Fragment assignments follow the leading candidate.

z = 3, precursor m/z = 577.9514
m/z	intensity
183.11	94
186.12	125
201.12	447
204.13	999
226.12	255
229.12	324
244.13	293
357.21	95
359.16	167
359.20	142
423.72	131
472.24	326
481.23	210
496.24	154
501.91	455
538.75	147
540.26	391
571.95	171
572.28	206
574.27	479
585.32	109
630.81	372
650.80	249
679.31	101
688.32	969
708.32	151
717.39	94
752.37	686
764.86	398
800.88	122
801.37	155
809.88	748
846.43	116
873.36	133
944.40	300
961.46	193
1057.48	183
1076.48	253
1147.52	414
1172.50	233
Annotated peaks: y2-H2O 186.12 | a2 201.12 | y2 204.13 | b2 229.12 | DK internal 244.13 | b3 357.21 | DKD internal 359.16 | y6^2 359.20 | y7^2 423.72 | b4 472.24 | y8^2 481.23 | y13^3 501.91 | y9^2 538.75 | y14^3 540.26 | prec-H2O^3 571.95 | prec-H2O^3 isotope 572.28 | y10^2 574.27 | b5 585.32 | y11^2 630.81 | b11^2 650.80 | y12-H2O^2 679.31 | y12^2 688.32 | y6 717.39 | y13^2 752.37 | b13^2 764.86 | y14-H2O^2 800.88 | y14-NH3^2 801.37 | y14^2 809.88 | y7 846.43 | y8 961.46 | y9 1076.48 | y10 1147.52
Putative peptide: IDKDIADDEERIDGK, 0.99
Calculated monoisotopic mass: 1730.8323 Da | Precursor error: +0.1 ppm | Share of listed intensity explained: 87% | Cleavages seen: 11 of 14 | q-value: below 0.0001 | Protein: Glucosidase 2 subunit beta (CTHT_0046400, G0S9M2) | Species: Chaetomium thermophilum | Measured neutral mass: 1730.832 Da | Stretches of unproven order: E10-R11, I12-D13, G14-K15

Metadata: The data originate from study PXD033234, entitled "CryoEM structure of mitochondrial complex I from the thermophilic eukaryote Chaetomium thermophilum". The origin of the sample is Thermochaetoides thermophila. Conditions of this sample: material: purified mitochondrial complex I. Digestion of the proteins employed trypsin. Acquisition details: instrument Orbitrap Fusion Lumos, fragmentation HCD.